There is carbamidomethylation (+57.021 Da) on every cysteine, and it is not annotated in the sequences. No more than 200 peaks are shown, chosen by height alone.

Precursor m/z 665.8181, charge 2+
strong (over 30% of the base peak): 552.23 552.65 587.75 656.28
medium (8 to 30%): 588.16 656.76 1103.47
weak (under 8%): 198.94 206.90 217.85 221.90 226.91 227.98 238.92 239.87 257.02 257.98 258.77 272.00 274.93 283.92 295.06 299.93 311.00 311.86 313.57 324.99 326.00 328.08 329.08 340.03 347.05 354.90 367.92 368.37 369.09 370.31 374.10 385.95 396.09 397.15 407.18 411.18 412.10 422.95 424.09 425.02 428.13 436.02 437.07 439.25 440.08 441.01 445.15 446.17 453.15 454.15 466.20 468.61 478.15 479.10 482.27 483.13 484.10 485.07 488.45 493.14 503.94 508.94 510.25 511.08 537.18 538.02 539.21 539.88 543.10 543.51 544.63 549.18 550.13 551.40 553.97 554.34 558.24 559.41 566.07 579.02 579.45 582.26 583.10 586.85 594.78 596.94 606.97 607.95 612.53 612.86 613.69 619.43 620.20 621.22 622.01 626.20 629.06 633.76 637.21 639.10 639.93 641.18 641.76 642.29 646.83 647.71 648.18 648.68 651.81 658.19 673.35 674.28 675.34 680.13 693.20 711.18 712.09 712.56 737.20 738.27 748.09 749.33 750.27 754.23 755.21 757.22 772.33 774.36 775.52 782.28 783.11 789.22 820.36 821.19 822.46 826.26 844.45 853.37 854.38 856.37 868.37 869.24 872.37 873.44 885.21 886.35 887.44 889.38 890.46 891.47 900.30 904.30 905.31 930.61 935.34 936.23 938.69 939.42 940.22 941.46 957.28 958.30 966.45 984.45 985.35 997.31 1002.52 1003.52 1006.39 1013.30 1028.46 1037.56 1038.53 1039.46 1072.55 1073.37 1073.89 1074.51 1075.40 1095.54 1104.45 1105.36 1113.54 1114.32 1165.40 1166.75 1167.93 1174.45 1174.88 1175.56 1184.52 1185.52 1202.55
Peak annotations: 549.18 = y5, 620.20 = y6, 749.33 = y7, 820.36 = y8, 935.34 = y9, 1103.47 = y11, 552.23 = y11++, 1174.45 = y12, 587.75 = y12++, 396.09 = b5, 782.28 = b9, 656.76 = parent-H2O++, 550.13 = y5 isotope, 621.22 = y6 isotope, 750.27 = y7 isotope, 783.11 = b9 isotope, 821.19 = y8 isotope, 936.23 = y9 isotope, 1104.45 = y11 isotope
ID: GVAPADAEAAMEAK
Match confidence: 99%
Other possibilities: nothing close
Chemical formula: C55H91N15O21S
Monoisotopic mass: 1329.6235 Da
Error: -1.4 ppm
Explained intensity: 46%
Bonds covered: 7 of 13
Neutral mass: 1329.622 Da

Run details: The sample was sourced from Rhizobium cf. leguminosarum. Experimental condition: material: whole cell lysate; treatment: sulfoquinovose. Proteolysis: trypsin. Instrument used: LTQ Orbitrap Elite. Fragmentation used: CID. The fragment scans are low resolution (about ±0.5 m/z).